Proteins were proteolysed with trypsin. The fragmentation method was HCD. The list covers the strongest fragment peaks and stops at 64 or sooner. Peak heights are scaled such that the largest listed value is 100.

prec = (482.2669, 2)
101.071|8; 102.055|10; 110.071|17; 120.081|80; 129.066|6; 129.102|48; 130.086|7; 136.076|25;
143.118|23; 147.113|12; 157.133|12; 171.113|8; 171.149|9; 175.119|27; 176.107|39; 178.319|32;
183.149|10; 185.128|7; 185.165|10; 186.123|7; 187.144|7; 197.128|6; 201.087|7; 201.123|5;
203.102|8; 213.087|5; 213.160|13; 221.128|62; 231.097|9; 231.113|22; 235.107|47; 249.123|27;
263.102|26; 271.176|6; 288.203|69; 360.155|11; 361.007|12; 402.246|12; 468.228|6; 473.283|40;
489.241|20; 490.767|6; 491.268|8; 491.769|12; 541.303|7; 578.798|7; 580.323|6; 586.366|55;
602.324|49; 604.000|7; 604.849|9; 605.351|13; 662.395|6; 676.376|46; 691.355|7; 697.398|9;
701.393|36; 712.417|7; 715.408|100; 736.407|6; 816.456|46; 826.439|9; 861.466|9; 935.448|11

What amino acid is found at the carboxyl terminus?
Arginine, i.e. R.

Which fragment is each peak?
Imm-E 102.055, Imm-F 120.081, int LA-CO 157.133, y1 175.119, int LA 185.128, int TE-CO 203.102, int TE-H2O 213.087, a2 221.128, int TE 231.097, b2-H2O 231.113, b2 249.123, y2-NH3 271.176, y2 288.203, b3-H2O 360.155, y3 402.246, y4 473.283, y5 586.366, y6-H2O 697.398, y6 715.408, y7 816.456

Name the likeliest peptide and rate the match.
FTELANLR, 99%